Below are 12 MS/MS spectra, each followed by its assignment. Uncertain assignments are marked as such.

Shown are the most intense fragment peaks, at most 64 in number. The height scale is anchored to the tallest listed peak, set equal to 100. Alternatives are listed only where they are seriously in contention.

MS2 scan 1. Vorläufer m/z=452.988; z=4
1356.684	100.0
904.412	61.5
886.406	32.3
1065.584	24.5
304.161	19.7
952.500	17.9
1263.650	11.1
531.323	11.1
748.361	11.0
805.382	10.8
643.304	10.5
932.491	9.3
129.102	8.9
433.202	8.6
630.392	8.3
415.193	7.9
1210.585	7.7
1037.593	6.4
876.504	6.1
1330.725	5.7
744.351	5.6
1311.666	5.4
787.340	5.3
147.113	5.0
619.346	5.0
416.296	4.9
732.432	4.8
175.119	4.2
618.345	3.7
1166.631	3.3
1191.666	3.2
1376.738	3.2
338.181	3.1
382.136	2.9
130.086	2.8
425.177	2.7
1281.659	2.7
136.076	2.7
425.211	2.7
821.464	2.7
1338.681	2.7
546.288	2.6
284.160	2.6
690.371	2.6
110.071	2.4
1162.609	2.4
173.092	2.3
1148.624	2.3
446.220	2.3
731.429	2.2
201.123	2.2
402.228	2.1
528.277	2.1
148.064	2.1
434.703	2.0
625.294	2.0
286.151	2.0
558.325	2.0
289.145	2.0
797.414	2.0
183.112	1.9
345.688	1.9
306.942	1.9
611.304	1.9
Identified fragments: 175.119 -> y1 | 304.161 -> y2 | 433.202 -> y3 | 546.288 -> y4 | 643.304 -> y5 | 744.351 -> y6 | 821.464 -> b7 | 952.500 -> b8 | 1065.584 -> b9 | 1166.631 -> b10 | 1263.650 -> b11 | 1376.738 -> b12 | 286.151 -> y2-H2O | 415.193 -> y3-H2O | 528.277 -> y4-H2O | 625.294 -> y5-H2O | 402.228 -> b7-H2O++ | 1148.624 -> b10-H2O | 1037.593 -> a9 | 110.071 -> H immonium
Peptide matches: {"LKNKHEAMITD(-18.01)LEER": "85%"}
Intensity explained: 28%
Backbone bonds with an ion: 8 of 14
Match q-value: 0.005
Protein match: Myosin-9 (Myh9, Q8VDD5)
Location: 1021-1035
Precursor neutral mass: 1807.923 Da

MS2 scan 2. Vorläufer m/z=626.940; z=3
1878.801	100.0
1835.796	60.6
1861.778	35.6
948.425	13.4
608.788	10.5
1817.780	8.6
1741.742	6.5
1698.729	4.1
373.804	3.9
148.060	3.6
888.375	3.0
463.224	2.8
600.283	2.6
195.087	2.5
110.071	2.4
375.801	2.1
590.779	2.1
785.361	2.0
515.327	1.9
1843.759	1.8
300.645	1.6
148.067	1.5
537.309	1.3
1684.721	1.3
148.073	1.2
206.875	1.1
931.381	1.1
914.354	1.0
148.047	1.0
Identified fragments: 463.224 -> y5 | 600.283 -> y6 | 300.645 -> y6++ | 785.361 -> y8 | 948.425 -> y9 | 1684.721 -> y17 | 1741.742 -> y18 | 195.087 -> b2 | 931.381 -> b10 | 914.354 -> b10-NH3 | 1878.801 -> precursor | 110.071 -> H immonium
Peptide matches: {"HGSSSGSSSR(+0.98)YGQHGSGSR": "40%"}
Precursor neutral mass: 1877.798 Da

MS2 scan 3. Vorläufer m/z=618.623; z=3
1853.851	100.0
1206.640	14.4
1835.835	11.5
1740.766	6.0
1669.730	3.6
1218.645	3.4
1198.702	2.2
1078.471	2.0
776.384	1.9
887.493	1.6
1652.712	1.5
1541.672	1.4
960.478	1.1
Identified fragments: 776.384 -> y6 | 1541.672 -> y12 | 1669.730 -> y13 | 1740.766 -> y14 | 1078.471 -> b9 | 1652.712 -> y13-NH3 | 1853.851 -> precursor
Peptide matches: {"IAQLEEQLDNETKER with a calcium ion in place of two protons (+37.947 Da); the site is not settled": "40%"}
Precursor neutral mass: 1852.847 Da

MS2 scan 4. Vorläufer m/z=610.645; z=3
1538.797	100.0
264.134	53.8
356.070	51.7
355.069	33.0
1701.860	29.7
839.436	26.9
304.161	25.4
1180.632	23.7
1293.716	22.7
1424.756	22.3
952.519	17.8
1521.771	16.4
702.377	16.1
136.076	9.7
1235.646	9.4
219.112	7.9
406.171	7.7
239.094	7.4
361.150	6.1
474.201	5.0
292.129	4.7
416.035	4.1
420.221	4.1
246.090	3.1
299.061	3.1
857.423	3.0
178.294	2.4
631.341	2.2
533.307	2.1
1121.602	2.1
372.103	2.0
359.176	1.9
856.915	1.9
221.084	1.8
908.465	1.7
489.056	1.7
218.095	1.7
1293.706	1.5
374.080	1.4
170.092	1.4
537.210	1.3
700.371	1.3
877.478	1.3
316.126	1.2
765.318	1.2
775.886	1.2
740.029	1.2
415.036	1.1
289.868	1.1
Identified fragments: 304.161 -> y2 | 631.341 -> y5 | 702.377 -> y6 | 839.436 -> y7 | 420.221 -> y7++ | 952.519 -> y8 | 533.307 -> y9++ | 1180.632 -> y10 | 1293.716 -> y11 | 1424.756 -> y12 | 1538.797 -> y13 | 1701.860 -> y14 | 292.129 -> b2 | 406.171 -> b3 | 537.210 -> b4 | 765.318 -> b6 | 1521.771 -> y13-NH3 | 264.134 -> a2 | 218.095 -> int NM-CO | 246.090 -> int NM | 359.176 -> int NML | 474.201 -> int NMLD | 136.076 -> Y immonium
Peptide matches: {"(+57.02)-AYNMLDIIHAVIDER": "80%"}
Precursor neutral mass: 1828.913 Da

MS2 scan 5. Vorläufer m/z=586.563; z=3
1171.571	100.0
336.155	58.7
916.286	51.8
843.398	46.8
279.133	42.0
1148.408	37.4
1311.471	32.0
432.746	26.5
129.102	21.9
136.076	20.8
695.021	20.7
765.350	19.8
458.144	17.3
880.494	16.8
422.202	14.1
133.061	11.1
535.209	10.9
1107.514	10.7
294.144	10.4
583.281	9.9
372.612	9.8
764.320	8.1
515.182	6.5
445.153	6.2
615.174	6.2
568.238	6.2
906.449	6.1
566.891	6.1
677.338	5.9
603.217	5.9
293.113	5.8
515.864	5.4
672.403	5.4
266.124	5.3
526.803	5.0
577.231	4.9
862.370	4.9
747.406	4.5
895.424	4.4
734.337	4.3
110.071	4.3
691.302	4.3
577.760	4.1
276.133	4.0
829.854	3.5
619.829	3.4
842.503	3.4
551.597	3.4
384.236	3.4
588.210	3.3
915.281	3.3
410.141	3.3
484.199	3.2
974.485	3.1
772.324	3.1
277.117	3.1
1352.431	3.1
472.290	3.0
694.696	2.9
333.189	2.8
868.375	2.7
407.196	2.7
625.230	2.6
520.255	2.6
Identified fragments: 333.189 -> y3 | 583.281 -> y5 | 843.398 -> y7 | 422.202 -> y7++ | 615.174 -> b4 | 372.612 -> b5++ | 915.281 -> b7 | 458.144 -> b7++ | 588.210 -> b9++ | 136.076 -> Y immonium
Peptide matches: {"RFEEEGNPYYSSAR, carrying an iron(III) ion in place of three protons (+52.911 Da) at an undetermined site": "35%"}
Precursor neutral mass: 1756.667 Da

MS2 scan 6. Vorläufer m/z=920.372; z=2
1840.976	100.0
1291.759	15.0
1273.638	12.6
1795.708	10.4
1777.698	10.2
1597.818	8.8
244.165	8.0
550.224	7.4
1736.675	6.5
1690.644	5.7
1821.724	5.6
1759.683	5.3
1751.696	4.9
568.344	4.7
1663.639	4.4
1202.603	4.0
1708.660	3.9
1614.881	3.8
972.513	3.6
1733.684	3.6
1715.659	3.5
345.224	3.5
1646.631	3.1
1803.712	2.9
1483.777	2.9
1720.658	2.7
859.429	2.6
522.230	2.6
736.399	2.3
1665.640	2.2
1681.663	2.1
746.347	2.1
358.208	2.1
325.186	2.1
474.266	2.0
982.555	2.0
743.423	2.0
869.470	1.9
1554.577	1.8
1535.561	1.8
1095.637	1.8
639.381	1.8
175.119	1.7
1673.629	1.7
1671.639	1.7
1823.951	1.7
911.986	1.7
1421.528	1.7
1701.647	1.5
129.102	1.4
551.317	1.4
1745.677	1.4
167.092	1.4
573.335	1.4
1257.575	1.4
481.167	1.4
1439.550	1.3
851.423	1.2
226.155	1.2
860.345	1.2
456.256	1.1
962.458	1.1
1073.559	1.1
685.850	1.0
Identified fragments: 175.119 -> y1 | 345.224 -> y3 | 474.266 -> y4 | 573.335 -> y5 | 736.399 -> y6 | 851.423 -> y7 | 456.256 -> y4-H2O | 1708.660 -> y14-NH3
Peptide matches: {"NKDQGTYEDYVEGLR plus an iron(III) ion in place of three protons (+52.911 Da), site not determined": "40%"}
Precursor neutral mass: 1838.729 Da

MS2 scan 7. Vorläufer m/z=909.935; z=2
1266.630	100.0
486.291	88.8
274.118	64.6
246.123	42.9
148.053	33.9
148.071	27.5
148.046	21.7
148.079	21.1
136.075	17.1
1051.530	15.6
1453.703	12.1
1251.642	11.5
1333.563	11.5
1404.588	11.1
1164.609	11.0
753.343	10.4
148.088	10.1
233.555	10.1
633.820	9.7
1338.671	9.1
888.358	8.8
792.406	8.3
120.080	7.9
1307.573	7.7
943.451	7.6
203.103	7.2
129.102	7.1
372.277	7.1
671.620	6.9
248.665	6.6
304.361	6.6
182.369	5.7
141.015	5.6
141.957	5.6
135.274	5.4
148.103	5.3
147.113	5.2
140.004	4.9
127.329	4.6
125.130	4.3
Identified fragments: 147.113 -> y1 | 486.291 -> y4 | 1051.530 -> y9 | 1164.609 -> y10 | 1251.642 -> y11 | 1338.671 -> y12 | 1453.703 -> y13 | 203.103 -> b2 | 1333.563 -> b12 | 129.102 -> y1-H2O | 136.075 -> Y immonium
Peptide matches: {"TTYDSSLS(+27.99)SYTVPLEK": "30%", "TTYDSSLSS(+27.99)YTVPLEK": "30%", "TTYDSSLSSYT(+27.99)VPLEK": "25%"}
The site of the modification is ambiguous.
Protein match: Ataxin-2-like protein (Atxn2l, Q7TQH0)
Location: 266-281
Precursor neutral mass: 1817.855 Da

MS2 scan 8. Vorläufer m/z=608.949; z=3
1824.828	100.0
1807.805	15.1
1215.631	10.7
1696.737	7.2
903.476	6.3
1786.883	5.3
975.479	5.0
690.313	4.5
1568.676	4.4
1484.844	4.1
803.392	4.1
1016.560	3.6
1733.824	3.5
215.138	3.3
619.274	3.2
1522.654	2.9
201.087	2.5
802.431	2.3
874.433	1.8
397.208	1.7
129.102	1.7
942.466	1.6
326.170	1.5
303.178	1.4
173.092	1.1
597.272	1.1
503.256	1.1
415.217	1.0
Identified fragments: 303.178 -> y2 | 503.256 -> y4 | 1568.676 -> y14 | 1696.737 -> y15 | 1522.654 -> b14 | 1824.828 -> precursor
Peptide matches: {"KQC(+57.02)ANLQAAIADAEQR and a calcium ion in place of two protons (+37.947 Da), position not fixed by the fragments": "40%"}
Precursor neutral mass: 1823.825 Da

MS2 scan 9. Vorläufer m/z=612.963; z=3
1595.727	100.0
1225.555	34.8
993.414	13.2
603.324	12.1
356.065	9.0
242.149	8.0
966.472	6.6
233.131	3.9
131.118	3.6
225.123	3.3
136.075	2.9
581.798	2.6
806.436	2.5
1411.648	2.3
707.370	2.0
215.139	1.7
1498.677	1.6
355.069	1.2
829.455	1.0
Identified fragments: 603.324 -> y5 | 1411.648 -> y13 | 1498.677 -> y14 | 1595.727 -> y15 | 242.149 -> b2 | 225.123 -> b2-NH3
Peptide matches: {"LQPSSSPETGLDPFPSR + a sodium ion in place of a proton (+21.982 Da) (site open)": "40%"}
Precursor neutral mass: 1835.867 Da

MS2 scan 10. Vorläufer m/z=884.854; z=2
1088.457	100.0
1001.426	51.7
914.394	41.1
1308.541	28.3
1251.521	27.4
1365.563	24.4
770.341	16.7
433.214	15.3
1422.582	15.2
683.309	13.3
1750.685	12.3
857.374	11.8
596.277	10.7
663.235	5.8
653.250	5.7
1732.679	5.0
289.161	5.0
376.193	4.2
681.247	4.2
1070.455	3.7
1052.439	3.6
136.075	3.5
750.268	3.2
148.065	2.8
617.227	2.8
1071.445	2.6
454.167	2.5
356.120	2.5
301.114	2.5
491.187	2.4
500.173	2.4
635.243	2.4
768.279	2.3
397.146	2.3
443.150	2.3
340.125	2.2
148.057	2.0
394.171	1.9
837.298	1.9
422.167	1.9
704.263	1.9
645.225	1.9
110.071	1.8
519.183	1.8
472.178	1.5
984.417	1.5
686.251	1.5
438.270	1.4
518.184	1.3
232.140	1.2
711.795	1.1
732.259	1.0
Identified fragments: 232.140 -> y2 | 289.161 -> y3 | 376.193 -> y4 | 433.214 -> y5 | 596.277 -> y6 | 683.309 -> y7 | 770.341 -> y8 | 857.374 -> y9 | 914.394 -> y10 | 1001.426 -> y11 | 1088.457 -> y12 | 1251.521 -> y13 | 1308.541 -> y14 | 1365.563 -> y15 | 1422.582 -> y16 | 711.795 -> y16++ | 518.184 -> b7 | 681.247 -> b8 | 768.279 -> b9 | 1070.455 -> y12-H2O | 443.150 -> b6-H2O | 500.173 -> b7-H2O | 663.235 -> b8-H2O | 750.268 -> b9-H2O | 837.298 -> b10-H2O | 653.250 -> a8 | 136.075 -> Y immonium
Peptide matches: {"GSSS(+27.99)GGGYSSGSSSYGSGGR": "35%", "GSS(+27.99)SGGGYSSGSSSYGSGGR": "35%", "GS(+27.99)SSGGGYSSGSSSYGSGGR": "15%"}
The site of the modification is ambiguous.
Protein match: Keratin, type II cytoskeletal 2 epidermal (KRT2, P35908)
Location: 525-544
Precursor neutral mass: 1767.693 Da

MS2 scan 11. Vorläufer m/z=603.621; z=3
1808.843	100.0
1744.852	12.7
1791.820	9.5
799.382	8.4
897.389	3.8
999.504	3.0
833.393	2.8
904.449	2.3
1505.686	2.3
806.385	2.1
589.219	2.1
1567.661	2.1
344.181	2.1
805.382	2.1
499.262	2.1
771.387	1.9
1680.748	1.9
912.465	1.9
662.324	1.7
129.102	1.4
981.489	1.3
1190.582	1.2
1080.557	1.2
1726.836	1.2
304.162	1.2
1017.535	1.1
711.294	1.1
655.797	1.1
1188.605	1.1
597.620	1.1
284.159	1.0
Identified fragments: 711.294 -> y5 | 897.389 -> y7 | 655.797 -> y10++ | 499.262 -> b4 | 662.324 -> b5 | 799.382 -> b6 | 912.465 -> b7 | 999.504 -> b8 | 981.489 -> b8-H2O | 1080.557 -> b9-H2O | 771.387 -> a6 | 597.620 -> precursor-H2O+++ | 1808.843 -> precursor
Peptide matches: {"NRLDYHISVQNM(+31.99)MR": "20%", "NRLDYHISVQNMM(+31.99)R": "15%"}
The site of the modification is ambiguous.
Precursor neutral mass: 1807.841 Da

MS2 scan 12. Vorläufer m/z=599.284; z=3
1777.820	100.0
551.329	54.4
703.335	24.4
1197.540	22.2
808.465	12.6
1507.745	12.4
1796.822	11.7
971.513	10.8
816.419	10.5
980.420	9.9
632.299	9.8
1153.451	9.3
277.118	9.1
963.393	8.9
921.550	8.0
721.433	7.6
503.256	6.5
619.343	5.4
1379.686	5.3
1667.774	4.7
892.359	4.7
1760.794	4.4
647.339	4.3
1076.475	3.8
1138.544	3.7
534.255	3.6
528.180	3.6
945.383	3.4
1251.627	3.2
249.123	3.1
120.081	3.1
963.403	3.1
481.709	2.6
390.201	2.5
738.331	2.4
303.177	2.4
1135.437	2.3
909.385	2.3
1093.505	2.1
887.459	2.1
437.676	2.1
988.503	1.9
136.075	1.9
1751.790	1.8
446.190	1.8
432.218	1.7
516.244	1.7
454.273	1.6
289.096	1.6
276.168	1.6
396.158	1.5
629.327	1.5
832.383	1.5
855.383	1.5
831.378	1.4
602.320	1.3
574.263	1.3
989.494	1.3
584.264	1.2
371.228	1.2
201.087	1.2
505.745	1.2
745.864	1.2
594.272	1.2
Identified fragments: nothing assigned
Peptide matches: none found
Precursor neutral mass: 1794.830 Da

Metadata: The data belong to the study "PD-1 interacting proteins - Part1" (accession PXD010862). Taxonomy: Mus musculus. Short-term expanded CD4+ T cells were lysed in n-dodecyl-β-maltoside buffer. Affinity purification was on Strep-Tactin beads with D-biotin elution, then tryptic digestion. Analysis was on an Orbitrap Fusion Lumos using DDA HCD for the spectral library and SWATH-MS for quantification. Peptides were generated by digestion with trypsin. Instrument used: Orbitrap Fusion Lumos. Fragments with a clear isotope pattern were recalculated as singly charged ions.